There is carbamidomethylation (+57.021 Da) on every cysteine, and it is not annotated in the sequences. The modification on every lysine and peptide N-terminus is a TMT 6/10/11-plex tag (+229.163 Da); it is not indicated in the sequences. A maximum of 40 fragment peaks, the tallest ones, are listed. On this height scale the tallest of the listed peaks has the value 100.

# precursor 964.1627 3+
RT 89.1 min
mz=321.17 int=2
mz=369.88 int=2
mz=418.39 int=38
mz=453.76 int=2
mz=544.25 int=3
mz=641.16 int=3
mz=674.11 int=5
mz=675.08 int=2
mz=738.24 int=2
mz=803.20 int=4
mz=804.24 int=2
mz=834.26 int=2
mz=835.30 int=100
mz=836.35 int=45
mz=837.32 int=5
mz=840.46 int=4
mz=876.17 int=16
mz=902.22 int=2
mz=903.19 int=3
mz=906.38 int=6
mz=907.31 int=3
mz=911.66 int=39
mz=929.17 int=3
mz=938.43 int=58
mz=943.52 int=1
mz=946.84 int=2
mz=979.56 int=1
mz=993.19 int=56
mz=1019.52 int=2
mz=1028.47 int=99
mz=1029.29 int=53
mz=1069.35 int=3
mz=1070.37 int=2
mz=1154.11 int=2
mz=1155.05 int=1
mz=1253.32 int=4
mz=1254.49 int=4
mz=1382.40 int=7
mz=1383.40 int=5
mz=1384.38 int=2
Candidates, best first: {"EVYTDMWVEPEAAAYAPPPPAK": "90%"}
Mass error: -0.1 ppm; Matched intensity: 74%; Bonds covered: 10 of 21; Protein: DNA (cytosine-5)-methyltransferase 3A (Dnmt3a, O88508); Species: Mus musculus; Neutral mass: 2889.466 Da; Order not shown by the fragments: E1-V8, P10-A12, P20-K22
Interpreted peaks:
  835.30 y6
  1028.47 b16^2
  993.19 b15^2
  836.35 y6 13C
  911.66 b14^2
  418.39 y6^2
  876.17 b13^2
  1382.40 b9
  906.38 y7
  1383.40 b9 13C
  1253.32 b8
  1254.49 b8 13C
  840.46 b12^2
  907.31 y7 13C
  641.16 y4
  1069.35 y8
  544.25 y3
  738.24 y5
  1070.37 y8 13C

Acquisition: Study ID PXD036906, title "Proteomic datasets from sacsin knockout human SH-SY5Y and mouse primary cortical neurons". The specimen is from Mus musculus. Digestion: trypsin. MS2 fragmentation method: CID. The fragment scans are low resolution (about ±0.5 m/z).